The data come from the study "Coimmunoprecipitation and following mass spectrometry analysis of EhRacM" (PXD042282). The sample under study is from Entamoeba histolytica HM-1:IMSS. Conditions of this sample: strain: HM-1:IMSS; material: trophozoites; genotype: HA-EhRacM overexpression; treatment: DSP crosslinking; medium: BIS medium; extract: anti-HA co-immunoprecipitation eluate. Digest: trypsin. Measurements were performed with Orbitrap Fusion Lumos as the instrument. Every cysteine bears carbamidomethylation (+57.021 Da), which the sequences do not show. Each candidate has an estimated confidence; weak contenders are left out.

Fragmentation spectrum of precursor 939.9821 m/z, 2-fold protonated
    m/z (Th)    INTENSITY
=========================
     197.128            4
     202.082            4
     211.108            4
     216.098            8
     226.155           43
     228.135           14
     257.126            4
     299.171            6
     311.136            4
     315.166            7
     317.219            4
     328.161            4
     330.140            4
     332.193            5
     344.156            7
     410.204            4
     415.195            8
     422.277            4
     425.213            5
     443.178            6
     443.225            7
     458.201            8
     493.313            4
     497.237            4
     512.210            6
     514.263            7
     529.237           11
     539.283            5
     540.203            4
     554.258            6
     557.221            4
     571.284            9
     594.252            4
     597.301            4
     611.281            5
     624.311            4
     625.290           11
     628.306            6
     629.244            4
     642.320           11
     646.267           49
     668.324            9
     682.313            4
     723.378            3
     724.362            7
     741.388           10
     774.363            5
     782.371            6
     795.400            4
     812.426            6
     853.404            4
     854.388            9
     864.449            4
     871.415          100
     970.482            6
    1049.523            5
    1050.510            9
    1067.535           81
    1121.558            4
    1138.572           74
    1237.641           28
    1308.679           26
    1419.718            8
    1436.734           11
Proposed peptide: INSQQAVAPVPKPSEENA
Probability correct: 99%
Modifications: none
Precursor error: +0.7 ppm
Matched intensity: 88%
Bond coverage: 11 of 17
From protein: Protein kinase domain containing protein (EHI_121880, C4M5D4)
Protein positions: 365-382
Species: Entamoeba histolytica
Precursor neutral mass: 1877.950 Da
Peak labels:
| m/z | ion |
|---|---|
| 871.42 | y8 |
| 1067.54 | y10 |
| 1138.57 | y11 |
| 646.27 | y6 |
| 226.16 | int. PK |
| 1237.64 | y12 |
| 1308.68 | y13 |
| 228.14 | b2 |
| 642.32 | b6 |
| 1436.73 | y14 |
| 625.29 | b6-NH3 |
| 741.39 | b7 |
| 668.32 | int. PKPSEE |
| 854.39 | y8-NH3 |
| 571.28 | b5 |
| 1050.51 | y10-NH3 |
| 1419.72 | y14-NH3 |
| 216.10 | int. SQ |
| 415.20 | int. SQQA |
| 458.20 | int. NSQQ |
| 724.36 | b7-NH3 |
| 344.16 | int. SQQ |
| 315.17 | b3 |
| 443.23 | b4 |
| 970.48 | y9 |
| 443.18 | int. PSEE |
| 812.43 | b8 |
| 554.26 | b5-NH3 |
| 299.17 | int. QAV |
| 425.21 | b4-H2O |
| 774.36 | y7 |
| 539.28 | int. PKPSE |
| 1049.52 | y10-H2O |
| 853.40 | y8-H2O |
| 624.31 | b6-H2O |
| 202.08 | int. NS |
| 795.40 | b8-NH3 |
| 330.14 | int. NSQ |
| 557.22 | int. PSEEN |
| 328.16 | int. QQA |
| 629.24 | y6-NH3 |
| 422.28 | int. PVPK |
| 257.13 | int. QQ |
| 197.13 | int. PV |
| 211.11 | b2-NH3 |
| 723.38 | b7-H2O |